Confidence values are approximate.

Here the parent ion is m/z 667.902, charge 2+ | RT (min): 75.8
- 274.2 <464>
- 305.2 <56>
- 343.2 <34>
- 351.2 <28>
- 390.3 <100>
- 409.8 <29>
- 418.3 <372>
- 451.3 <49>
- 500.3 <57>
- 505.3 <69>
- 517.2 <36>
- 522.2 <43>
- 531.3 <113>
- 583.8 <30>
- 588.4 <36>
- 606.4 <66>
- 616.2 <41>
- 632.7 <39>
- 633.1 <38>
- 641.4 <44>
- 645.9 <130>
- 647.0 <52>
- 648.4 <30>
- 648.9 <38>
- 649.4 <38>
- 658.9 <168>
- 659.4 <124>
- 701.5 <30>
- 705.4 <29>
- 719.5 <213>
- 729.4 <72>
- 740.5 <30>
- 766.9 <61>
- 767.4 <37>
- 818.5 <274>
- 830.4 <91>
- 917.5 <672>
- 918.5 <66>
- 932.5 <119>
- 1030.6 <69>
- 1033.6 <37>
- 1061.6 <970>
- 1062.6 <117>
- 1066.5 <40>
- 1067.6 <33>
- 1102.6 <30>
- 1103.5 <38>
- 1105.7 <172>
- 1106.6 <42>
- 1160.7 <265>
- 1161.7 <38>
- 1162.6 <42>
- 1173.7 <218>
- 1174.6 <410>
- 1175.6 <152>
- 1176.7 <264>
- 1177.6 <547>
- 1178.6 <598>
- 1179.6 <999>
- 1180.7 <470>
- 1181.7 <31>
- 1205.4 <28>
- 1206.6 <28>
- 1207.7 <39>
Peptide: [+304.2071]-ISTLVNEVR
Posterior probability: 99%
Molecular formula: C52[13C]7H104N14[15N]2O18
Monoisotopic mass: 1333.7890 Da
Cleavages seen: 8 of 8
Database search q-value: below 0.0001
Protein: 2',3'-cyclic-nucleotide 2'-phosphodiesterase (KY5_1974, A0A291Q5V7)
Organism: Streptomyces formicae
Precursor neutral mass: 1333.789 Da
Assignments: 274.2: y2; 390.3: a1; 418.3: b1; 500.3: y4-NH3; 505.3: b2; 517.2: y4; 588.4: b3-H2O; 606.4: b3; 658.9: p-H2O^2; 701.5: b4-H2O; 719.5: b4; 729.4: y6; 818.5: b5; 830.4: y7; 917.5: y8; 918.5: y8 M+1; 932.5: b6; 1033.6: a7; 1061.6: b7; 1062.6: b7 M+1; 1160.7: b8; 1161.7: b8 M+1

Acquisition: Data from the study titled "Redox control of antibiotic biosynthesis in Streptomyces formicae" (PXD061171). The sample was sourced from Streptomyces formicae. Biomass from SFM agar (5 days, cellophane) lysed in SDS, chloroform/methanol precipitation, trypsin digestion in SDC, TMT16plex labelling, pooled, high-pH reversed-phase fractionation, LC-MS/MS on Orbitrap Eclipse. Experimental condition: material: whole-cell biomass; medium: SFM agar; time: 5 days growth. Cleavage enzyme: trypsin. Which instrument and fragmentation? Orbitrap Eclipse and CID. MS2 resolution: low (0.5 m/z tolerance).